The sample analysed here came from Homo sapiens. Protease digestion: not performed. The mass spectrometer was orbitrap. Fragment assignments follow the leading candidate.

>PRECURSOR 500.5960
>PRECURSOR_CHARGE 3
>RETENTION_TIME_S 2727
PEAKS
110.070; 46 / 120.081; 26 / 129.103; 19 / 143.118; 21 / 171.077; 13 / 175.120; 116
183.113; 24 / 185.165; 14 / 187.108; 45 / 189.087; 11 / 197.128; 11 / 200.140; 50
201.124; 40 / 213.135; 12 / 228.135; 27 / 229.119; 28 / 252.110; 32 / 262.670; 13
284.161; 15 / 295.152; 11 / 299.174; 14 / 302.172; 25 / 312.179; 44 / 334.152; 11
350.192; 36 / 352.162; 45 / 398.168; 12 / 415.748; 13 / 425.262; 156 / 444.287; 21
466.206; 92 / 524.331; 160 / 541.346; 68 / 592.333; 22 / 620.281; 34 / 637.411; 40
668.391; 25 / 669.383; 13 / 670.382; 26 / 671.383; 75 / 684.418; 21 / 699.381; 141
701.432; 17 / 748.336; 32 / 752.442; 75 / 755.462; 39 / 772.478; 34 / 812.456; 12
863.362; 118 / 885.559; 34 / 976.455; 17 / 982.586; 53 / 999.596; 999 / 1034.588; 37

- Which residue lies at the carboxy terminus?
  Arginine (R)

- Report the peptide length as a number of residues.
  Its length is 13 residues.

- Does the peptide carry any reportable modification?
  None.

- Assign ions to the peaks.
  175.120 [y1 +R], 312.179 [y2 +H], 425.262 [y3 +I], 213.135 [y3(2+)], 524.331 [y4 +V], 262.670 [y4(2+)], 637.411 [y5 +L], 752.442 [y6 +D], 1034.588 [y9 +PGQ], 352.162 [b3 +DVH], 466.206 [b4 +N], 620.281 [b6 +PG], 748.336 [b7 +Q], 863.362 [b8 +D], 976.455 [b9 +L], 295.152 [y2-NH3], 334.152 [b3-H2O], 187.108 [a2], 398.168 [internal PGQD], 110.070 [imm(H)]

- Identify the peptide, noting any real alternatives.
  DVHNPGQDLVIHR
Estimated probability: 99%
Close rivals: none

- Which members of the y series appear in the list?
  y1, y2, y3, y4, y5, y6 and y9.

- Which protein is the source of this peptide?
  General transcription factor 3C polypeptide 4 (GTF3C4, Q9UKN8), residues 94 to 106.

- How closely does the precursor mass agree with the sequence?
  With a calculated m/z of 500.5953, the error comes to +1.4 ppm.